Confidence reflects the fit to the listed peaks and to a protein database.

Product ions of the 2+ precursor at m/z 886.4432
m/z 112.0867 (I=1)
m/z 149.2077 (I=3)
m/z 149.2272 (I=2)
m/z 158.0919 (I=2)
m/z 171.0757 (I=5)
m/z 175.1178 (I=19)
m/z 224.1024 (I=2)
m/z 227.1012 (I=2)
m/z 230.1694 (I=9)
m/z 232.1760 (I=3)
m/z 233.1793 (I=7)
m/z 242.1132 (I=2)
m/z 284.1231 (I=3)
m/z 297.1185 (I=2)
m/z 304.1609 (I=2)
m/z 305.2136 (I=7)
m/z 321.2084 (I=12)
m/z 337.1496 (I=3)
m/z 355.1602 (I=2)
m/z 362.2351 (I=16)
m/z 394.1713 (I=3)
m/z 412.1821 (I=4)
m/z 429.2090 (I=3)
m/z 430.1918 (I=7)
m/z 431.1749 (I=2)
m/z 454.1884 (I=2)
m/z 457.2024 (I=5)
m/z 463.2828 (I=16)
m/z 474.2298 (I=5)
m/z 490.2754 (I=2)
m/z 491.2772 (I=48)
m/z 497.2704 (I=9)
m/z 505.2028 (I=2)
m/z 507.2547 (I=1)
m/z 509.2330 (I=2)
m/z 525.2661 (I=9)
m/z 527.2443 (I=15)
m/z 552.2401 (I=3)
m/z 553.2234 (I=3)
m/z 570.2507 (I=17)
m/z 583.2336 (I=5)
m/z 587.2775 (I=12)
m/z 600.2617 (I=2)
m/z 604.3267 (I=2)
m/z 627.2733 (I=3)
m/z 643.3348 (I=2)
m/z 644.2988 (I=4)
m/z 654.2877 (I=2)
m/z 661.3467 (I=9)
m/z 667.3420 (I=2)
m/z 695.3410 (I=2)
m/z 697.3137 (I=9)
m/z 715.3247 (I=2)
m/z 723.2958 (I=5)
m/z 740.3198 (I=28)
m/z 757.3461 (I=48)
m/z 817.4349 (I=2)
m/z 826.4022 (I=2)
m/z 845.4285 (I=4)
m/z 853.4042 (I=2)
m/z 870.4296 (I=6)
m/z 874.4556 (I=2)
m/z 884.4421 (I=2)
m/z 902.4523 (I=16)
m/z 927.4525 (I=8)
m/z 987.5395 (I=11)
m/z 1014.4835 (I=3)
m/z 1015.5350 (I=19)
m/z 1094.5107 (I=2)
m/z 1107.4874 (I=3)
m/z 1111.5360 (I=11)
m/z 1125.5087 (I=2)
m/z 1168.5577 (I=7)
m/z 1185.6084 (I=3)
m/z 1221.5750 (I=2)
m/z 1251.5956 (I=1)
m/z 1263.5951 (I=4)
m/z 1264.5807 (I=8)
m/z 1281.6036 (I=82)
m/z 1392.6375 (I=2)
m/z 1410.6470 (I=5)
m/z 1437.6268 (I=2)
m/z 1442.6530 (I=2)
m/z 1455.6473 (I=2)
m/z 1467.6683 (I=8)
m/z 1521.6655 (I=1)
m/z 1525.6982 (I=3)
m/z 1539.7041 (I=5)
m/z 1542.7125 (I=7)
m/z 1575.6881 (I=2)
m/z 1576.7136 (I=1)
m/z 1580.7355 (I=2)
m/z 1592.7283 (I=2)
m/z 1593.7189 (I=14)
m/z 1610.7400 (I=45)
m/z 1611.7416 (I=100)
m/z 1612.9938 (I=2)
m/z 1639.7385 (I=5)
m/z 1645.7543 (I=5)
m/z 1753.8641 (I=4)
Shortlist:
  [TMTpro]-GEP[Oxidation]GPSGLP[Oxidation]GP[Oxidation]P[Oxidation]GER (0.75)
Neutral mass: 1770.872 Da
Marked peaks:
| m/z | ion |
|---|---|
| 112.0867 | imm R-NH3 |
| 158.0919 | y1-NH3 |
| 171.0757 | int. P[Oxidation]G |
| 175.1178 | y1 |
| 224.1024 | int. GPS-H2O |
| 227.1012 | int. P[Oxidation]P[Oxidation] |
| 242.1132 | int. GPS |
| 284.1231 | int. P[Oxidation]GP[Oxidation] |
| 304.1609 | y2 |
| 305.2136 | intact tag |
| 355.1602 | int. P[Oxidation]GPS |
| 362.2351 | b1 |
| 412.1821 | int. P[Oxidation]GPSG |
| 457.2024 | y4-NH3 |
| 463.2828 | a2 |
| 474.2298 | y4 |
| 491.2772 | b2 |
| 525.2661 | int. P[Oxidation]GPSGL |
| 570.2507 | y5-NH3 |
| 583.2336 | int. P[Oxidation]GP[Oxidation]P[Oxidation]GE |
| 587.2775 | y5 |
| 604.3267 | b3 |
| 627.2733 | y6-NH3 |
| 643.3348 | b4-H2O |
| 644.2988 | y6 |
| 661.3467 | b4 |
| 697.3137 | y14-NH3++ |
| 740.3198 | y7-NH3 |
| 757.3461 | y7 |
| 817.4349 | a6 |
| 845.4285 | b6 |
| 853.4042 | y8-NH3 |
| 870.4296 | y8 |
| 874.4556 | a7 |
| 884.4421 | b7-H2O |
| 902.4523 | b7 |
| 927.4525 | y9 |
| 987.5395 | a8 |
| 1014.4835 | y10 |
| 1015.5350 | b8 |
| 1094.5107 | y11-NH3 |
| 1111.5360 | y11 |
| 1168.5577 | y12 |
| 1185.6084 | b10 |
| 1263.5951 | y13-H2O |
| 1264.5807 | y13-NH3 |
| 1281.6036 | y13 |
| 1392.6375 | y14-H2O |
| 1410.6470 | y14 |

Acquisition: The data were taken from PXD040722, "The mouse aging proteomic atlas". organism=Mus musculus. Sample conditions: strain: C57BL/6J; genotype: wild type; mixed in run: ages 6, 15, 24 and 30 months. Protein cleavage by trypsin. The data come from Orbitrap Fusion Lumos.